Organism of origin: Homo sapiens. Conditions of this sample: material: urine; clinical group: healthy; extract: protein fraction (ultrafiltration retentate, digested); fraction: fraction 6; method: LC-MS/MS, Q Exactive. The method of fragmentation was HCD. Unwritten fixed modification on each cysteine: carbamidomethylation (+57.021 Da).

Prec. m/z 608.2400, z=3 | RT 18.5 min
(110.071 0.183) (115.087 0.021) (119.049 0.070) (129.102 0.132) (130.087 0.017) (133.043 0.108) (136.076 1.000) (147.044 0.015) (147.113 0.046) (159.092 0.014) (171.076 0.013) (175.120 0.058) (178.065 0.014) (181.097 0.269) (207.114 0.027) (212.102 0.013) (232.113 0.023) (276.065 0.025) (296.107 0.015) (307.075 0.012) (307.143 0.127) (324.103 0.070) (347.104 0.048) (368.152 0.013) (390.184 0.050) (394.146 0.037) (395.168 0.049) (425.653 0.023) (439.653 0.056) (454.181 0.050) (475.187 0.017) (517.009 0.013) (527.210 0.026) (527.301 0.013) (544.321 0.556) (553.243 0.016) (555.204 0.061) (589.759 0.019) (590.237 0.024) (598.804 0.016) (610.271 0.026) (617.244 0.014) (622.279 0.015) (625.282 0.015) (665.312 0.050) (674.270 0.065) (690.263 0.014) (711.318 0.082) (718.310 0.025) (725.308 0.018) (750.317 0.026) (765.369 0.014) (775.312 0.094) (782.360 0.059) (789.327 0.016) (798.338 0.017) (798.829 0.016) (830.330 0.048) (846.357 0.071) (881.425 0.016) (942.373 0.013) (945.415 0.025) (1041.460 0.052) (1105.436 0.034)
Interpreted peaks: 147.113 y1+ +K, 307.143 y2+ +C, 454.181 y3+ +M[Oxidation], 617.244 y4+ +Y, 674.270 y5+ +G, 775.312 y6+ +T, 846.357 y7+ +A, 945.415 y8+ +V, 1105.436 y9+ +C, 750.317 y13++, 830.330 y14++ +C, 324.103 b2+ +YC, 439.653 b7++, 129.102 y1-H2O+, 130.087 y1-NH3+, 390.184 y3-CH4SO+, 553.243 y4-CH4SO+, 610.271 y5-CH4SO+, 711.318 y6-CH4SO+, 881.425 y8-CH4SO+, 1041.460 y9-CH4SO+, 718.310 y13-CH4SO++, 296.107 a2+, 276.065 int(CD), 347.104 int(CDA), 395.168 int(DAAH), 110.071 imm(H), 133.043 imm(C(cam)), 136.076 imm(Y)
Leading candidate: YCDAAHCVATGYM[Oxidation]CK (near certain, 99%)
PTMs: oxidation on M13
Calculated monoisotopic mass: 1821.6943 Da
Explained intensity: 61%
From protein: BMP and activin membrane-bound inhibitor homolog (BAMBI, Q13145)
Organism: Homo sapiens
Neutral mass: 1821.698 Da
Residues the ladder does not order: D3-H6